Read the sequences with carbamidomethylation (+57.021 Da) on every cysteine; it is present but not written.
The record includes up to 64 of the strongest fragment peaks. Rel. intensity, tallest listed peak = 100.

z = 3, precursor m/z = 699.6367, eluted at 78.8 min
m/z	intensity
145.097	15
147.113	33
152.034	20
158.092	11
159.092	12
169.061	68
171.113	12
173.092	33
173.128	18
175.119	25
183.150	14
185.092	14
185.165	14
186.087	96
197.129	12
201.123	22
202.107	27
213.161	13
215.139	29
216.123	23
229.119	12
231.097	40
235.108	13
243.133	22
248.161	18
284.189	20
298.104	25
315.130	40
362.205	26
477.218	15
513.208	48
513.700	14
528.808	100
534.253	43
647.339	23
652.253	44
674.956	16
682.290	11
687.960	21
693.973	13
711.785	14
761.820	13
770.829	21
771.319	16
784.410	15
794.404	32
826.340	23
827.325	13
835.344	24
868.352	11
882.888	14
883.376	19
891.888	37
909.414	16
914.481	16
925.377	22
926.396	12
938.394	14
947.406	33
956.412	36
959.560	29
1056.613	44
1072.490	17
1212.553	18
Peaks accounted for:
- b2, 186.087
- b2-NH3, 169.061
- y5, 534.253
- b3, 315.130
- y15^2, 891.888
- y16^2, 956.412
- y1, 147.113
- y16-H2O^2, 947.406
- y3-NH3^2, 173.092
- y7, 794.404
- int LT, 215.139
- y3, 362.205
- b3-NH3, 298.104
- y14^2, 835.344
- y6, 647.339
- y14-H2O^2, 826.340
- int EL, 243.133
- y13^2, 770.829
- y15-NH3^2, 883.376
- y2, 248.161
- y9, 1072.490
- y15-H2O^2, 882.888
- parent-NH3^3, 693.973
- y13-H2O^2, 761.820
- int LG, 171.113
- int LT-H2O, 197.129
- a2, 158.092
Assignment: GQELELTTDYDFLGDNTK with a calcium ion in place of two protons (+37.947 Da); the site is not settled
Probability: 0.90
From protein: Pyruvate kinase (Esi_0349_0012, D7FYR2)
Residues: 111-128
Neutral mass: 2095.888 Da

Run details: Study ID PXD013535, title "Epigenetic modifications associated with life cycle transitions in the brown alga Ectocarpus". In terms of species, the sample is from Ectocarpus siliculosus. Sample conditions: strain: Ec32; material: histones from isolated nuclei; extract: acid-extracted histones, SDS-PAGE gel band, protease digest. Proteolytic enzyme: trypsin. Instrument: Q Exactive HF-X; fragmentation: HCD.